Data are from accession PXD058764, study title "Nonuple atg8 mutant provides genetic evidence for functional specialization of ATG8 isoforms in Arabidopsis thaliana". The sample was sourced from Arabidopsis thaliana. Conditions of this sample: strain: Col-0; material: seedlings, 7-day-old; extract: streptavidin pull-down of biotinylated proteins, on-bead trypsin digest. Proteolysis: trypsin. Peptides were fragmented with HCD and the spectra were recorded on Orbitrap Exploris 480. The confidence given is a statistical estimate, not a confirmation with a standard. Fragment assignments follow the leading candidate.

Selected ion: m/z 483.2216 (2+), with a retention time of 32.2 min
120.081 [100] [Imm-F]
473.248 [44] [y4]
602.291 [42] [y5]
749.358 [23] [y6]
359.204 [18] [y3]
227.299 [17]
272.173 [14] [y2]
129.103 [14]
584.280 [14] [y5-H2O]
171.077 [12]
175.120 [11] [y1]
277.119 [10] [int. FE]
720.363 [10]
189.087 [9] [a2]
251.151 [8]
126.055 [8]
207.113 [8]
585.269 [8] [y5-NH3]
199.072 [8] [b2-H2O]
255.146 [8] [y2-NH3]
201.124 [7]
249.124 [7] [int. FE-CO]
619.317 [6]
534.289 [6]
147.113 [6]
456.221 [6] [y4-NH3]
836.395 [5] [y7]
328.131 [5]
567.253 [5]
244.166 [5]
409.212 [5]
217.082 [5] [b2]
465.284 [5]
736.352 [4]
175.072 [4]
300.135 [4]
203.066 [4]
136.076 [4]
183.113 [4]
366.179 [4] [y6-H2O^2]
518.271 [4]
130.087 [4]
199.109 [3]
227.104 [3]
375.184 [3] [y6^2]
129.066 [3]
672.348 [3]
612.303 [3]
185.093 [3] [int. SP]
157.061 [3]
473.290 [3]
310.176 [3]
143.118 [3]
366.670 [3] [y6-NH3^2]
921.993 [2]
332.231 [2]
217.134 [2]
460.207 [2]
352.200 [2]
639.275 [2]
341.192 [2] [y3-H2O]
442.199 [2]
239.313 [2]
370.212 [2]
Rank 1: ESFENSPR (secure, 99%)
Formula: C40H60N12O16
Calculated monoisotopic mass: 964.4250 Da
Precursor mass error: +3.7 ppm
Cleavages seen: 7 of 7
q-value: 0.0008
Residues whose order the peaks leave open: none